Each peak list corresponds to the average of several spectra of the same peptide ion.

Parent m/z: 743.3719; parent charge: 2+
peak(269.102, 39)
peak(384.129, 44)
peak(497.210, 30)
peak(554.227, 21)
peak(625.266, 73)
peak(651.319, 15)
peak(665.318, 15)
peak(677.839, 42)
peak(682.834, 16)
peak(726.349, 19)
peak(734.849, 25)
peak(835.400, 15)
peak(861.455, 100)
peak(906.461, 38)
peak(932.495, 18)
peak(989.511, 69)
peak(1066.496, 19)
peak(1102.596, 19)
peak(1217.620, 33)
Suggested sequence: MHDLGAPISTSQTK, probability 99%
Modified residues: none; Calculated monoisotopic mass: 1484.7293 Da; Intensity explained: 84%; Bonds covered: 7 of 13
Ions assigned: 861.455 y8 | 625.266 b6 | 989.511 y10 | 384.129 b3 | 677.839 y13^2 | 269.102 b2 | 1217.620 y12 | 497.210 b4 | 734.849 p-NH3^2 | 554.227 b5 | 1102.596 y11 | 932.495 y9 | 651.319 y6 | 835.400 b8

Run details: Species: Zea mays. Fragmentation = CID.